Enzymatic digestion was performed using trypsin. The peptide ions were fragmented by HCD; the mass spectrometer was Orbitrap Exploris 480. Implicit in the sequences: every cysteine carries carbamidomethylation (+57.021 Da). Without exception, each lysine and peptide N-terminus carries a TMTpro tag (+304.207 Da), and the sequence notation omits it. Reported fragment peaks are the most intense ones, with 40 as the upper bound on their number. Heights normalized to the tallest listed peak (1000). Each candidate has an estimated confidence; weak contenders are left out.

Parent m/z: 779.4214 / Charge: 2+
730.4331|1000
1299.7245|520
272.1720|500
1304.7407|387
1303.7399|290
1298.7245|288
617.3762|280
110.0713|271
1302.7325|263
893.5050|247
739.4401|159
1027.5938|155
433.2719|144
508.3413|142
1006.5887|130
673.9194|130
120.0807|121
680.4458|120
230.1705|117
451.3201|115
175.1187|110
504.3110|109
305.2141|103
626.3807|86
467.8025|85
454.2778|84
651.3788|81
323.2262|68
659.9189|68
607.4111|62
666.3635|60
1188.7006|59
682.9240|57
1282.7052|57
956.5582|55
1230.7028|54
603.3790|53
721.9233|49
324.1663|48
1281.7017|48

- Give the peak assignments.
  175.1187 -> y1, 272.1720 -> y2, 433.2719 -> b1, 504.3110 -> b2, 651.3788 -> b3, 893.5050 -> b5, 1006.5887 -> b6, 454.2778 -> y4-H3PO4, 324.1663 -> y5-H2O++, 680.4458 -> y6-H3PO4, 956.5582 -> y8-H3PO4, 1027.5938 -> y9-H3PO4, 1188.7006 -> b8-H3PO4, 730.4331 -> precursor-H3PO4++, 120.0807 -> immonium F, 305.2141 -> tag ion

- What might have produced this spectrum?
  QAFELILS(+79.97)PR
How sure: 0.99

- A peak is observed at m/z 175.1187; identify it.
  Assignment for m/z 175.1187: y1, i.e. the last residue (R), charge 1+.

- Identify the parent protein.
  Stathmin (STMN1, P16949), residues 18 to 27.